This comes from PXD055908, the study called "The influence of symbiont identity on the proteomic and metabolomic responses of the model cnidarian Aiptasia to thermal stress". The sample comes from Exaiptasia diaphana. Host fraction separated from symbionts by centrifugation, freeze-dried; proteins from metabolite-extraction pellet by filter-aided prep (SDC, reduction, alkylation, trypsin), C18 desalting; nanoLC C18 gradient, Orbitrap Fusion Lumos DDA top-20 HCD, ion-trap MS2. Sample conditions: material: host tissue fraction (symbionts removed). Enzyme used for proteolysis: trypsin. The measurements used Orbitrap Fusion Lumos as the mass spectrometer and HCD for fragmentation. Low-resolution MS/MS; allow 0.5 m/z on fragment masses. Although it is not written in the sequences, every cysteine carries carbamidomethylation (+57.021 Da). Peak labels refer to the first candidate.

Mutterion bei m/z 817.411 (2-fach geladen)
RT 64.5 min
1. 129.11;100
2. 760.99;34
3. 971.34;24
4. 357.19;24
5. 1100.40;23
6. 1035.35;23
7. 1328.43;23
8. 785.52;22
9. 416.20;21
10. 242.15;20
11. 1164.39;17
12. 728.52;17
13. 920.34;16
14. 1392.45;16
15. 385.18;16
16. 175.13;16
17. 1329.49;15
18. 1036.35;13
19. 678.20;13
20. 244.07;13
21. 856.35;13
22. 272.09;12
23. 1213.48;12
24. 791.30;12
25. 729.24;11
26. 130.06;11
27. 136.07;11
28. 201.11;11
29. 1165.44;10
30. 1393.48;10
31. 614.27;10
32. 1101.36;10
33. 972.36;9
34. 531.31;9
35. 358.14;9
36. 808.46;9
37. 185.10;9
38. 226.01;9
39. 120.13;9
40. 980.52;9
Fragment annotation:
- y1, 175.13
- y3, 416.20
- y4, 531.31
- y5, 678.20
- y6, 791.30
- y7, 920.34
- y8, 1035.35
- y9, 1164.39
- y11, 1392.45
- y12(2+), 760.99
- b2, 242.15
- b3, 357.19
- prec-H2O(2+), 808.46
- y8 iso1, 1036.35
- y9 iso1, 1165.44
- y11 iso1, 1393.48
Interpretation: IKDLEDEIM[+15.9949]DLQR (prob. 99%)
Mods: oxidation on M9
Formula: C68H116N18O26S
Backbone bonds with an ion: 11 of 12
From protein: Uncharacterized protein (A0A913WWE5)
Protein positions: 1690-1702
Protein's organism: Exaiptasia diaphana